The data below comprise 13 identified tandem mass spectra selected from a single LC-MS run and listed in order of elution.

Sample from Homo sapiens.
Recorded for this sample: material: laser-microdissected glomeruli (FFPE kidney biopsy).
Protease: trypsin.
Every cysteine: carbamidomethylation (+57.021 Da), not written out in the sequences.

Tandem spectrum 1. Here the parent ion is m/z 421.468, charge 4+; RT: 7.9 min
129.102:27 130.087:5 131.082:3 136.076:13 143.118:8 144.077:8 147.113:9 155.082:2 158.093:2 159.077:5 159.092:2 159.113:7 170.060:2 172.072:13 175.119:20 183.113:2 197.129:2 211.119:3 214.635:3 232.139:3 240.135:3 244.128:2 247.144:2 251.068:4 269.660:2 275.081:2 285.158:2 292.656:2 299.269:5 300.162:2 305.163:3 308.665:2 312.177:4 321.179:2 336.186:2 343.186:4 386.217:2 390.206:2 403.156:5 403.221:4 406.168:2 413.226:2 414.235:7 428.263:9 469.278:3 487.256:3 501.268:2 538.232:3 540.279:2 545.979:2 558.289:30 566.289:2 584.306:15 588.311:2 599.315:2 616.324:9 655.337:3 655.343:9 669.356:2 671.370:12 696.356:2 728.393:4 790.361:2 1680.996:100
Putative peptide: HADALAAFASGLAQDPK - fairly confident, 90%
Marked peaks: 558.29 (y5), 129.10 (y1-H2O), 671.37 (y6), 147.11 (y1), 130.09 (y1-NH3), 728.39 (y7), 487.26 (y4), 540.28 (y5-H2O), 588.31 (y12 2+), 336.19 (y6 2+), 244.13 (y4 2+)

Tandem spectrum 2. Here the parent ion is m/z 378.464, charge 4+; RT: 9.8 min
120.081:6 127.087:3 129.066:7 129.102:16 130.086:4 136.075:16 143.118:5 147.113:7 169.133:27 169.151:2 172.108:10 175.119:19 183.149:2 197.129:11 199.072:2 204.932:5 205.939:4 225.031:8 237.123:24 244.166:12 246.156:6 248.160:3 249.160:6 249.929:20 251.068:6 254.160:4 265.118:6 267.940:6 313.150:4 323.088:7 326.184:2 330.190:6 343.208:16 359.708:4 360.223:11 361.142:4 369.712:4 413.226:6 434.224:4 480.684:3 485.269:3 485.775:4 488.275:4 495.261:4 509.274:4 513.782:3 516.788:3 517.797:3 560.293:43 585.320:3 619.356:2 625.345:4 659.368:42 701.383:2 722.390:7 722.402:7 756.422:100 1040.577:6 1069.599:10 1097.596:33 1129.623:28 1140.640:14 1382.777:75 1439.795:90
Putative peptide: AGPRPGPRPPGGAPAR - confident, 99%
Marked peaks: 1439.80 (y15), 1382.78 (y14), 1097.60 (b12), 1129.62 (y12), 175.12 (y1), 343.21 (y3), 1069.60 (a12), 172.11 (y3 2+), 722.39 (y8), 129.07 (b2), 1040.58 (b11), 246.16 (y2), 488.28 (y10 2+), 625.35 (y7), 516.79 (y11 2+), 326.18 (y3-NH3)

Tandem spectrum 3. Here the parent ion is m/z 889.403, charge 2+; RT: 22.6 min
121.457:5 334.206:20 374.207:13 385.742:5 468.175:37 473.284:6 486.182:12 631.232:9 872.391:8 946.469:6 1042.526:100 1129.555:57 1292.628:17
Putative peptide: (pyro)-QSEGTYSPSQQEVAGAR - fairly confident, 90%
Marked peaks: 1042.53 (y10), 1129.56 (y11), 468.18 (b5-H2O), 1292.63 (y12), 486.18 (b5), 631.23 (b6-H2O), 473.28 (y5)

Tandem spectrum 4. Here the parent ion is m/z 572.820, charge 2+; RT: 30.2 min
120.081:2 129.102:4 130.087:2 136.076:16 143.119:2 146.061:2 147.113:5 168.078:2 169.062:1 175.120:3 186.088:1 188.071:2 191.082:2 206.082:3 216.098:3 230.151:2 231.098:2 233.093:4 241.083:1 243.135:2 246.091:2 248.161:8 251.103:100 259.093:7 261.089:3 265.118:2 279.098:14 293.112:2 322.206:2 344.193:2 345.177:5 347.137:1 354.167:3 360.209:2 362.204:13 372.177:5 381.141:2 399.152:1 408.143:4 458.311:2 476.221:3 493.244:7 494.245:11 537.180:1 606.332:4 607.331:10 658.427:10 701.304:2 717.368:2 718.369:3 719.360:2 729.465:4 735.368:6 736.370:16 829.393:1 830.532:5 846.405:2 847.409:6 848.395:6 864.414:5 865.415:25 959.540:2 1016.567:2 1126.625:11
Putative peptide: QGETASLVIAR - fairly confident, 90%
Marked peaks: 658.43 (y6), 729.47 (y7), 175.12 (y1), 458.31 (y4), 168.08 (b2-H2O), 1016.57 (y10), 186.09 (b2), 399.15 (b4-NH3), 169.06 (b2-NH3)

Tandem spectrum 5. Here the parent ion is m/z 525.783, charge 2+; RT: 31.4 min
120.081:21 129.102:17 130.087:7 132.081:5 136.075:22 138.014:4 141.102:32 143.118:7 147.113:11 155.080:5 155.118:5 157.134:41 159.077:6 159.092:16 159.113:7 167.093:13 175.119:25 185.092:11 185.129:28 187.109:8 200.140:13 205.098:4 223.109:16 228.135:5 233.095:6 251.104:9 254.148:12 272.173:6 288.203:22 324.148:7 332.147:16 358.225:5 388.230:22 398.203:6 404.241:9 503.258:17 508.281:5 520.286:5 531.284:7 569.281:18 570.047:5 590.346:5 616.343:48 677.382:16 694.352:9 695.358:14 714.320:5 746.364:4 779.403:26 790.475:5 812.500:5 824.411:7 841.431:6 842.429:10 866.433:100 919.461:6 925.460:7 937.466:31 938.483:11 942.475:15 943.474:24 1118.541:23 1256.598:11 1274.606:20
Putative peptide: LASYLDNVR - confident, 99%
Marked peaks: 866.43 (y7), 616.34 (y5), 157.13 (a2), 937.47 (y8), 185.13 (b2), 779.40 (y6), 175.12 (y1), 136.08 (imm. Y), 388.23 (y3), 503.26 (y4), 223.11 (internal SY-CO), 254.15 (b3-H2O), 251.10 (internal SY), 159.08 (internal AS), 919.46 (y8-H2O)

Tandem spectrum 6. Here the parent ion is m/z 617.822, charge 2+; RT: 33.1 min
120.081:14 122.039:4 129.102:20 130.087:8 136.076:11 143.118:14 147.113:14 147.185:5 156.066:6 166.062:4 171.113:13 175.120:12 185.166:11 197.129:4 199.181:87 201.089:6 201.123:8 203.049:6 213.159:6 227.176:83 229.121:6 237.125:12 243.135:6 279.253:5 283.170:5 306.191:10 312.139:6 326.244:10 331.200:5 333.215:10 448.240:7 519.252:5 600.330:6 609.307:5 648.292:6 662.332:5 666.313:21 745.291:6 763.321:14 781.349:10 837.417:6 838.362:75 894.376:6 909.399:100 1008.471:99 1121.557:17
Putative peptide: ILVAGDSMDSVK - confident, 99%
Marked peaks: 909.40 (y9), 1008.47 (y10), 199.18 (a2), 227.18 (b2), 838.36 (y8), 666.31 (y6), 129.10 (y1-H2O), 1121.56 (y11), 147.11 (y1), 143.12 (internal VA-CO), 763.32 (y7-H2O), 171.11 (internal VA), 185.17 (internal LV-CO), 781.35 (y7), 326.24 (b3), 333.22 (y3), 130.09 (y1-NH3), 448.24 (y4), 213.16 (internal LV), 609.31 (parent-NH3 2+)

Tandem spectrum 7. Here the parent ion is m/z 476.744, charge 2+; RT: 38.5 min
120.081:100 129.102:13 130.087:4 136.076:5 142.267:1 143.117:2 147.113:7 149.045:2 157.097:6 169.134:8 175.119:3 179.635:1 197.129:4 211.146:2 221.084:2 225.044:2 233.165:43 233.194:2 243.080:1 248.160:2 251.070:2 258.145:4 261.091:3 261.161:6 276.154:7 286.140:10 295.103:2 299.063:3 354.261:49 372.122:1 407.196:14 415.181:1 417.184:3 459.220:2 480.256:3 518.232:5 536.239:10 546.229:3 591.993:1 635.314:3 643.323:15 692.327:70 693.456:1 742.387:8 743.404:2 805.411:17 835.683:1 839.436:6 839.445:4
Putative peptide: FLGVEMEK - confident, 99%
Marked peaks: 120.08 (imm. F), 692.33 (y6), 233.17 (a2), 805.41 (y7), 407.20 (y3), 129.10 (y1-H2O), 536.24 (y4), 286.14 (internal GVE), 147.11 (y1), 276.15 (y2), 157.10 (internal GV), 261.16 (b2), 518.23 (y4-H2O), 130.09 (y1-NH3), 258.15 (y2-H2O), 261.09 (internal EM), 635.31 (y5), 243.08 (internal EM-H2O)

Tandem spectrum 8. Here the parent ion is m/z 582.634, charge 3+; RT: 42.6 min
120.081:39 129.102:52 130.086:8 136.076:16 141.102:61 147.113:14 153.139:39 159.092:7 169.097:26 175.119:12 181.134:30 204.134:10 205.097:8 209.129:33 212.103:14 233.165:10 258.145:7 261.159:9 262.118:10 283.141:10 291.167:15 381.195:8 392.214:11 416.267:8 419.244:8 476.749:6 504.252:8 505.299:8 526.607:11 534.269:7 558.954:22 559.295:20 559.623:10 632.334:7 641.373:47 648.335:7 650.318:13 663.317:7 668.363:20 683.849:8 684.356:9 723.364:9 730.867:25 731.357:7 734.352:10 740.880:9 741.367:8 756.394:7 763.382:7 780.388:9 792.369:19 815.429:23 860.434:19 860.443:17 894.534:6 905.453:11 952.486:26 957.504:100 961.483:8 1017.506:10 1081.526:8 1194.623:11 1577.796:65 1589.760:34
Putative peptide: APPNATLEHFYLTSGK - confident, 99%
Marked peaks: 1577.80 (y14), 141.10 (a2), 129.10 (y1-H2O), 120.08 (imm. F), 952.49 (y8), 169.10 (b2), 815.43 (y7), 558.95 (y15 3+), 668.36 (y6), 136.08 (imm. Y), 291.17 (y3), 147.11 (y1), 392.21 (y4), 1194.62 (y10), 526.61 (y14 3+), 204.13 (y2), 283.14 (internal PNA), 740.88 (y13 2+), 780.39 (y14-H2O 2+), 684.36 (y12 2+ M+1), 1081.53 (y9), 130.09 (y1-NH3), 683.85 (y12 2+), 505.30 (y5), 763.38 (b14-NH3 2+), 648.34 (y11 2+), 534.27 (b6-H2O), 476.75 (y8 2+)

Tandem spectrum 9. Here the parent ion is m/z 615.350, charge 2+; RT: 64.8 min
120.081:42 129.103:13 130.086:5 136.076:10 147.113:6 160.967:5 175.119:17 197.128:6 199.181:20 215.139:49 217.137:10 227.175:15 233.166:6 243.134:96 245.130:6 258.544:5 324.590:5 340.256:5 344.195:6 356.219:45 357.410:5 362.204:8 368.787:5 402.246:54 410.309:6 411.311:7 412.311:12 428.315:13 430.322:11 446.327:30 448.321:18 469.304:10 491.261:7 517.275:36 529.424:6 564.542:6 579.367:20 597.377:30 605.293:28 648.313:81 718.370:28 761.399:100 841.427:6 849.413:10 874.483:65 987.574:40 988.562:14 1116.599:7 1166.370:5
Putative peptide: LELLLMDNLR - confident, 99%
Marked peaks: 761.40 (y6), 243.13 (b2), 648.31 (y5), 874.48 (y7), 402.25 (y3), 215.14 (a2), 356.22 (b3), 987.57 (y8), 517.28 (y4), 199.18 (internal LL-CO), 175.12 (y1), 227.18 (internal LL), 469.30 (b4), 217.14 (internal LM-CO), 245.13 (internal LM)

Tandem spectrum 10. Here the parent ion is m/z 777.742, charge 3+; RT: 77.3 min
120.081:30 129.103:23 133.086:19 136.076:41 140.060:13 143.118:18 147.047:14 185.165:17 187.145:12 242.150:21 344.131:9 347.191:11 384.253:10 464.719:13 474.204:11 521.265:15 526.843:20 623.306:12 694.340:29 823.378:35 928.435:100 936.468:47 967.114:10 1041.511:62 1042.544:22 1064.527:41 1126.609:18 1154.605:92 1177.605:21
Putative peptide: LRDLEDADLLIQLEAFEEAK - fairly confident, 90%
Marked peaks: 928.44 (b8), 1154.61 (b10), 1041.51 (b9), 936.47 (y8), 1064.53 (y9), 823.38 (y7), 120.08 (imm. F), 694.34 (y6), 129.10 (y1-H2O), 242.15 (internal IQ), 1177.61 (y10), 1126.61 (a10), 521.27 (b9 2+), 464.72 (b8 2+), 623.31 (y5), 347.19 (y3)

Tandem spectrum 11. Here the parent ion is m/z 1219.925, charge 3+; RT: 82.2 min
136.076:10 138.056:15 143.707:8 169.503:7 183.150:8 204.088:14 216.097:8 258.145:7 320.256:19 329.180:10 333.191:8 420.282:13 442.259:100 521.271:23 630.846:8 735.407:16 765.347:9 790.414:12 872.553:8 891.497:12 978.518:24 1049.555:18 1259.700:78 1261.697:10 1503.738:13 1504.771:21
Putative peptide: NTIFTNVAETSDGGVYWEGIDEPLASGVTITSWK - fairly confident, 90%
Marked peaks: 1259.70 (y12), 978.52 (y9), 521.27 (y4), 1049.56 (y10), 735.41 (y6), 790.41 (b7), 891.50 (y8), 136.08 (imm. Y), 329.18 (b3), 333.19 (y2), 216.10 (b2), 258.15 (internal GVT)

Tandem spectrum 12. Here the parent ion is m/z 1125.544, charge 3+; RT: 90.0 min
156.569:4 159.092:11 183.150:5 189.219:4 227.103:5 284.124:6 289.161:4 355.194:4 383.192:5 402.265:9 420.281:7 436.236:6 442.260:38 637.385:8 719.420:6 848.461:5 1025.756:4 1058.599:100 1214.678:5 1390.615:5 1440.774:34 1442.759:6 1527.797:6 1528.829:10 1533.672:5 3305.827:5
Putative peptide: FCTPASQCPIIDAAWESPEGVPIEGIIFGGR - fairly confident, 90%
Marked peaks: 1058.60 (y10), 1440.77 (y14), 159.09 (imm. W), 1527.80 (y15), 284.12 (internal PEG), 436.24 (y4), 719.42 (y7), 1214.68 (y12), 848.46 (y8), 1390.62 (b12), 227.10 (internal PE), 383.19 (internal PEGV), 289.16 (y3)

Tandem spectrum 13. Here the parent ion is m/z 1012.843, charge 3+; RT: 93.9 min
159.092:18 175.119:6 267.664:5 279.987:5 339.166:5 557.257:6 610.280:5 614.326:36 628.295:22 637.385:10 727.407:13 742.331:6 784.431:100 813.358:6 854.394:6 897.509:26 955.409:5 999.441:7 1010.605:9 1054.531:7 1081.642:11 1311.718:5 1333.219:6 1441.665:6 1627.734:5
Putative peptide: EAGVEAAPETVEADAWVTEALLGLPAAAER - fairly confident, 90%
Marked peaks: 784.43 (y8), 614.33 (y6), 897.51 (y9), 628.30 (b7), 159.09 (imm. W), 727.41 (y7), 1081.64 (y11), 1010.61 (y10), 175.12 (y1), 557.26 (b6), 854.39 (b9), 339.17 (b4-H2O), 1311.72 (y13), 610.28 (b7-H2O)